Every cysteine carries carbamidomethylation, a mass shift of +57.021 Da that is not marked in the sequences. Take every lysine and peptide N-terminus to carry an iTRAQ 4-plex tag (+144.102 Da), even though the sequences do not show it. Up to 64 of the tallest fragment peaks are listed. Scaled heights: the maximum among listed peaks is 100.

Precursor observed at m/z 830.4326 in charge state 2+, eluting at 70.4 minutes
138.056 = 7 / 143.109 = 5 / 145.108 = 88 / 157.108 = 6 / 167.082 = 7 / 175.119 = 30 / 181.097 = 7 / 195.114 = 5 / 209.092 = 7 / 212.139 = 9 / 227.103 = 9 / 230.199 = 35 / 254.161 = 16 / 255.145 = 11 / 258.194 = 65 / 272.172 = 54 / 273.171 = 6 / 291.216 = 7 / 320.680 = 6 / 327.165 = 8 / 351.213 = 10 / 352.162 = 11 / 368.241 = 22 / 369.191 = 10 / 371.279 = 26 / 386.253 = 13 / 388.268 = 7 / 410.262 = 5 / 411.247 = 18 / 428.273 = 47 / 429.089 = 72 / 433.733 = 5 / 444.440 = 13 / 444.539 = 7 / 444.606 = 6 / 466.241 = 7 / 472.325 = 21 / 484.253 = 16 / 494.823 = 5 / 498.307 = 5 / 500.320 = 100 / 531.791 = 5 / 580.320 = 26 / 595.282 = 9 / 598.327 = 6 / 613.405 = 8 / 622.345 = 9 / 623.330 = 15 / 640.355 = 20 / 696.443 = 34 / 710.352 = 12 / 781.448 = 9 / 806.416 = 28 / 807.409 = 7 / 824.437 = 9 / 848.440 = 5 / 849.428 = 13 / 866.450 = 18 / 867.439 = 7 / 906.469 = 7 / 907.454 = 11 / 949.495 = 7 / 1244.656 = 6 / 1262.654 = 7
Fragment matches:
- y1, 175.119
- y2, 272.172
- y3, 428.273
- y5, 640.355
- y7, 866.450
- y7++, 433.733
- b1, 258.194
- b2, 371.279
- b3, 500.320
- b4, 613.405
- y1-H2O, 157.108
- y2-H2O, 254.161
- y2-NH3, 255.145
- y3-H2O, 410.262
- y3-NH3, 411.247
- y5-H2O, 622.345
- y5-NH3, 623.330
- y7-H2O, 848.440
- y7-NH3, 849.428
- y8-H3PO4, 949.495
- y9-H3PO4++, 531.791
- b5-H3PO4, 696.443
- a1, 230.199
- a3, 472.325
- prec-H3PO4++, 781.448
- int PE-H2O, 209.092
- int PE, 227.103
- int PDR, 369.191
- int PDRP, 466.241
- int PEPDR, 595.282
- cleaved tag, 145.108
- y2 13C, 273.171
- y7 13C, 867.439
Top hit: ILELT(ph)PEPDRPR (very strong, 99%)
Calculated mass: 1658.8515 Da
Mass error: -0.5 ppm
Share of listed intensity explained: 67%
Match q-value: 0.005
Protein's organism: Homo sapiens
Neutral mass: 1658.851 Da

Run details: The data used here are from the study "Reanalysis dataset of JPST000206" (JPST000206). Species of origin: Homo sapiens. IMAC phosphopeptide enrichment, iTRAQ labelling (metastatic 116/117, parent 114/115), SCX fractionation, reversed-phase LC-MS/MS on LTQ Orbitrap Velos with HCD or CID fragmentation. Recorded for this sample: strain: HCT116; material: cells; extract: IMAC phosphopeptide enrichment; itraq mix: metastatic clone (116, 117) and non-metastatic parent clone (114, 115). Peptides were generated by digestion with trypsin. Acquired on LTQ Orbitrap Velos.